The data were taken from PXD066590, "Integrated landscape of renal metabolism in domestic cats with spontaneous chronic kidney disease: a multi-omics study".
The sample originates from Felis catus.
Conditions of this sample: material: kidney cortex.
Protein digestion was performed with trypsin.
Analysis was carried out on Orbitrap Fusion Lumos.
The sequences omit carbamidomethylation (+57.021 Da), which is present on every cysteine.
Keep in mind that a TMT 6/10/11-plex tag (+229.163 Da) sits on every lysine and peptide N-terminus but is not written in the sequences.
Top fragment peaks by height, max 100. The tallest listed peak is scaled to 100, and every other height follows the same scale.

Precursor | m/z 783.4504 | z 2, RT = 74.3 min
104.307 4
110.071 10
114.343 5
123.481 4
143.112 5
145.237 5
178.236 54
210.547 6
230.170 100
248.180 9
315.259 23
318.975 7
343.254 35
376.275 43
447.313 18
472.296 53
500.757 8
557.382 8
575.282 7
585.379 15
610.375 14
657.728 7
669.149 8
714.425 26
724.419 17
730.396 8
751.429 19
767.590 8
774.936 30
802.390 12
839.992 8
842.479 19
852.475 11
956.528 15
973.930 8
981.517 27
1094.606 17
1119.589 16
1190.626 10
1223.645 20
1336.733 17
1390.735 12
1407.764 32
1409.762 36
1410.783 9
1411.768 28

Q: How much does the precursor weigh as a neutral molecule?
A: The neutral mass is 1564.886 Da, from (m/z − 1.00728) × 2.

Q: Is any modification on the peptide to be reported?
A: No.

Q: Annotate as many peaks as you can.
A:
y1	376.28
y2	447.31
y3	610.38
y4	724.42
y5	852.48
y6	981.52
y7	1094.61
y8	1223.65
b1	343.25
b2	472.30
b3	585.38
b4	714.43
b5	842.48
b6	956.53
b7	1119.59
b8	1190.63
a1	315.26
a3	557.38
precursor-17^2+	774.94
cleaved tag	230.17

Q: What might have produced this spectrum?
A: IEIEQNYAK (prob. 99%)

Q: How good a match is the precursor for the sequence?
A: The m/z should be 783.4506 in theory, so the error is -0.3 ppm.

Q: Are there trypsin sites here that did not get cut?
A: Zero missed sites.

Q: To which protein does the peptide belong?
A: Formin-binding protein 1-like (FNBP1L, A0ABI7YD32), residues 36 to 44.

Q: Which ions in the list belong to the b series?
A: b1, b2, b3, b4, b5, b6, b7 and b8.